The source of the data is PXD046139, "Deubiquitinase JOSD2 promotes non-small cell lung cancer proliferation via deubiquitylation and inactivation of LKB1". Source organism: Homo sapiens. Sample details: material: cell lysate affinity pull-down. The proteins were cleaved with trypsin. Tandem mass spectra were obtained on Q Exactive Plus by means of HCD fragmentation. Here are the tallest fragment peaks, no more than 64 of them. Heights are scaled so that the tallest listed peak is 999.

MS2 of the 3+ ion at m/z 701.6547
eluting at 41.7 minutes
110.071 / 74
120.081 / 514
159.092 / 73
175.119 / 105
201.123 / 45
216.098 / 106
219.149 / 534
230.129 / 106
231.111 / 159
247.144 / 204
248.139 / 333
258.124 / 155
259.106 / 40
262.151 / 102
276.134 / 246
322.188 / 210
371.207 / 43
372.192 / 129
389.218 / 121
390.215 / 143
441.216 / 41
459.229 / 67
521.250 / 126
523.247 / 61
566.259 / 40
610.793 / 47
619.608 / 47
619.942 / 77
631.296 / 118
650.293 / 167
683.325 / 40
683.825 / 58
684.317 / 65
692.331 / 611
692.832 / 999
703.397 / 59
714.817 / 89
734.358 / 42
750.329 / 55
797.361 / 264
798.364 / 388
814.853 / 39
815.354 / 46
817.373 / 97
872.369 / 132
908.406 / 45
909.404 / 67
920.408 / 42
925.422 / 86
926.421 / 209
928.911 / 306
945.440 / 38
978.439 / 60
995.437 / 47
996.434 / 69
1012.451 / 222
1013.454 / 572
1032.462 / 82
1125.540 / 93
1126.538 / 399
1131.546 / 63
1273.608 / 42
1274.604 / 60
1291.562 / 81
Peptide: FVIDEAHC[+57.0215]VSQWGHDFR (0.99)
Modifications: carbamidomethylation on C8 | Chemical formula: C94H131N27O27S | Calculated mass: 2101.9428 Da | Precursor error: -0.3 ppm | Matched intensity: 32% | Cleavages seen: 14 of 16 | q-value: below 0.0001
Labelled peaks:
| m/z | ion |
|---|---|
| 175.119 | y1 |
| 322.188 | y2 |
| 631.296 | y5 |
| 817.373 | y6 |
| 945.440 | y7 |
| 1032.462 | y8 |
| 1131.546 | y9 |
| 1291.562 | y10 |
| 714.817 | y11++ |
| 750.329 | y12++ |
| 814.853 | y13++ |
| 872.369 | y14++ |
| 928.911 | y15++ |
| 619.608 | y15+++ |
| 978.439 | y16++ |
| 247.144 | b2 |
| 920.408 | y15-NH3++ |
| 219.149 | a2 |
| 110.071 | imm. H |
| 120.081 | imm. F |
| 159.092 | imm. W |
| 619.942 | y15+++ M+1 |
| 815.354 | y13++ M+1 |